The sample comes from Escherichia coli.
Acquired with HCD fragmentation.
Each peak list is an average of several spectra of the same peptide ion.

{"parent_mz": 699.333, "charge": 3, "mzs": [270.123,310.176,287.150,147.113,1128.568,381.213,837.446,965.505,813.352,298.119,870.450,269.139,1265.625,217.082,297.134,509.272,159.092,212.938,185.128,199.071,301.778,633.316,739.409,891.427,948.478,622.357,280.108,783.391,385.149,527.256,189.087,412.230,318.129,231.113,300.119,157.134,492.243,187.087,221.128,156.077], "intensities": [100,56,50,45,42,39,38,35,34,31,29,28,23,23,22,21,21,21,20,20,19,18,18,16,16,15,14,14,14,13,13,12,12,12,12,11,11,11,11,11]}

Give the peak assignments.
{"y1 +K": 147.113, "y2 +Y": 310.176, "y3 +A": 381.213, "y4 +Q": 509.272, "y5 +I": 622.357, "y7 +SQ": 837.446, "y8 +Q": 965.505, "y9 +Y": 1128.568, "y10 +H": 1265.625, "y10(2+)": 633.316, "y13(2+) +TAQ": 783.391, "y15(2+) +SE": 891.427, "y4-17": 492.243, "y8-17": 948.478, "b2-18": 297.134, "b2-17": 298.119, "b3-17": 385.149, "b7-18": 813.352, "a2": 287.150, "internal SE-28": 189.087, "internal SE-18": 199.071, "internal SE": 217.082, "internal SET-18": 300.119, "internal SET": 318.129, "imm W": 159.092}

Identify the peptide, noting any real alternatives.
* QWSETAQHYQSQIQAYK (very high, 99%)